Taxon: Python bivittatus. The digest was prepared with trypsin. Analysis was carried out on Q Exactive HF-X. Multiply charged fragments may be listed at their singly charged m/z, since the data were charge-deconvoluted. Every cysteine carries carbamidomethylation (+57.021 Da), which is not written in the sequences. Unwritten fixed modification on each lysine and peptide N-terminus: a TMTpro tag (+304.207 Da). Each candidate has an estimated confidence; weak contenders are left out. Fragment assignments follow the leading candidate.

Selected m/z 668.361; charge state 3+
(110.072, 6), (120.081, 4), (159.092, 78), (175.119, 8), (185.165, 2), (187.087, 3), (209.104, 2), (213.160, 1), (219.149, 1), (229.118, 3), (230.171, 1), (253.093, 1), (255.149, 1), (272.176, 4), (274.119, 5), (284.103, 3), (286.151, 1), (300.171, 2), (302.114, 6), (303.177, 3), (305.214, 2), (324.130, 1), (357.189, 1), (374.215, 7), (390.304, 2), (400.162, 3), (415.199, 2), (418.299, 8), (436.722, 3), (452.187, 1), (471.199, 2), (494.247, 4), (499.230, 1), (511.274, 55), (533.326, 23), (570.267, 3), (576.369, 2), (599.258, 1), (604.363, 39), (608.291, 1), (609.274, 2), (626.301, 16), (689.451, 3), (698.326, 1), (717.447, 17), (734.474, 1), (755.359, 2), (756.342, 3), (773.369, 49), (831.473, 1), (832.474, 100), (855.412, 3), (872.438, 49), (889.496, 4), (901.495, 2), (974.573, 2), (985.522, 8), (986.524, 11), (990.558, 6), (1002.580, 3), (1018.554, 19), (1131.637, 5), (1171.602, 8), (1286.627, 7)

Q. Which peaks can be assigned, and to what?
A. 110.07 -> imm(H) | 120.08 -> imm(F) | 159.09 -> imm(W) | 175.12 -> y(1) | 185.17 -> internal-LV-CO | 209.10 -> internal-HA | 213.16 -> internal-LV | 229.12 -> internal-ID | 253.09 -> internal-DH | 272.18 -> internal-WL-CO | 274.12 -> internal-DW-CO | 286.15 -> y(2)-NH3 | 300.17 -> internal-WL | 302.11 -> internal-DW | 303.18 -> y(2) | 305.21 -> tag ion | 324.13 -> internal-DHA | 357.19 -> y(3)-NH3 | 374.22 -> y(3) | 390.30 -> a(1) | 400.16 -> internal-FDH | 415.20 -> internal-IDW | 418.30 -> b(1) | 436.72 -> y(7)++ | 452.19 -> internal-DHAQ | 471.20 -> internal-FDHA | 494.25 -> y(4)-NH3 | 499.23 -> internal-VFDH | 511.27 -> y(4) | 533.33 -> b(2) | 576.37 -> a(3) | 604.36 -> b(3) | 608.29 -> y(5)-H2O | 609.27 -> y(5)-NH3 | 626.30 -> y(5) | 689.45 -> a(4) | 717.45 -> b(4) | 755.36 -> y(6)-H2O | 756.34 -> y(6)-NH3 | 773.37 -> y(6) | 832.47 -> b(5) | 855.41 -> y(7)-NH3 | 872.44 -> y(7) | 985.52 -> y(8) | 990.56 -> a(6) | 1018.55 -> b(6) | 1131.64 -> b(7) | 1171.60 -> y(9) | 1286.63 -> y(10)

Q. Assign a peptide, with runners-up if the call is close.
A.
  IDAIDWLVFDHAQR (99%)

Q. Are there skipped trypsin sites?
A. Zero missed sites.